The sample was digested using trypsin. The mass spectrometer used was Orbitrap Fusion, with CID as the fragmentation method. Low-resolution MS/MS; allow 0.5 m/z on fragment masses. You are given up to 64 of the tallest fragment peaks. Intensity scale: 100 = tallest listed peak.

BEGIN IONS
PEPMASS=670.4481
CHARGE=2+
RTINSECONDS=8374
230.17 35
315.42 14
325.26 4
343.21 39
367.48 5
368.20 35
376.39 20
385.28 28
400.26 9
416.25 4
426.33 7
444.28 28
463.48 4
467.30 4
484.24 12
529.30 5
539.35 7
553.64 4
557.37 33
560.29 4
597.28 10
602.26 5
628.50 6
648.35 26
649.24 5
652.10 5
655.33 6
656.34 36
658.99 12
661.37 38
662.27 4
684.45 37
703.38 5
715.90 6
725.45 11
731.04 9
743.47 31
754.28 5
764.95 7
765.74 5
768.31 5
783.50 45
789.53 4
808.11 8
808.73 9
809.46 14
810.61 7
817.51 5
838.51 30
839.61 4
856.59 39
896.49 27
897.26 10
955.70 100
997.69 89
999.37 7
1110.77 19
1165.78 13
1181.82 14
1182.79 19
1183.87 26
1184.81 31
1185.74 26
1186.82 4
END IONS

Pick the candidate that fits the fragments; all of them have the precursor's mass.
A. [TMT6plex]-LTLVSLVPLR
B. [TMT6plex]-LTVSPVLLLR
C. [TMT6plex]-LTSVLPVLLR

It's A: [TMT6plex]-LTLVSLVPLR.

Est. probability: 99%
Identified fragments:
b1: 343.21
y3-17: 368.20
y3: 385.28
a2: 416.25
b2-18: 426.33
b2: 444.28
y4-17: 467.30
y4: 484.24
a3: 529.30
b3-18: 539.35
b3: 557.37
y5: 597.28
a4: 628.50
b4: 656.34
p-18^2: 661.37
y6: 684.45
b5-18: 725.45
b5: 743.47
y7: 783.50
b6-18: 838.51
b6-18 isotope: 839.61
b6: 856.59
y8: 896.49
b7: 955.70
y9: 997.69
b9: 1165.78